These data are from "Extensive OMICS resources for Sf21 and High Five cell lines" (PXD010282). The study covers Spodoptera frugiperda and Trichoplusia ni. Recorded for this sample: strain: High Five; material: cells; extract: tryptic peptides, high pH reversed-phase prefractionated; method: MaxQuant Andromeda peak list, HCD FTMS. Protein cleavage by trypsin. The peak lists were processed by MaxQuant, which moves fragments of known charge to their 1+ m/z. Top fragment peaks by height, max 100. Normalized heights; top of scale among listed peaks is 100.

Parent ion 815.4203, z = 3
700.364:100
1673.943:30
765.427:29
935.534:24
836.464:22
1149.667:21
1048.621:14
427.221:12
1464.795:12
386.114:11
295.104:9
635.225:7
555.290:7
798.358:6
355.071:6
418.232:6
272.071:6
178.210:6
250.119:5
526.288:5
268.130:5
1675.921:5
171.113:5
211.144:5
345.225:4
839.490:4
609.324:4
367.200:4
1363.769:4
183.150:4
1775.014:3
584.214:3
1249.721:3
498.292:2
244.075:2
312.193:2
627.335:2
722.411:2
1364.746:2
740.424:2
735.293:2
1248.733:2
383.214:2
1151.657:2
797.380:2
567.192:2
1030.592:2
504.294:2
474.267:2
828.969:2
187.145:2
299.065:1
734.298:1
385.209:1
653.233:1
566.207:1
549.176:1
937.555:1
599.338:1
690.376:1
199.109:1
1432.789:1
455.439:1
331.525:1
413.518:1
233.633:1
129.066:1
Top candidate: [-17.0265]-QC[+57.0215]NPTSVPLTDVTLVAPIHGVDK
Confidence in the match: almost certain, 99%
Modifications: cyclisation to pyroglutamate on the N-terminus and carbamidomethylation on C2 | Calculated monoisotopic mass: 2443.2417 Da | Error: -1.1 ppm | Explained intensity: 41% | Species: Trichoplusia ni
Peak assignments:
ion	m/z
y4	418.23
y5	555.29
y7	765.43
y7^2	383.21
y8	836.46
y9	935.53
y10	1048.62
y11	1149.67
y12	1248.73
y13	1363.77
b2	272.07
b3	386.11
b5	584.21
y16-H2O^2	828.97
b5-H2O	566.21
b5-NH3	567.19
b6-H2O	653.23
a2	244.08
internal PLT	312.19
internal PTSV	385.21
internal PLTD	427.22
internal PIHGV	504.29
internal PLTDV	526.29
internal PLTDVT	627.34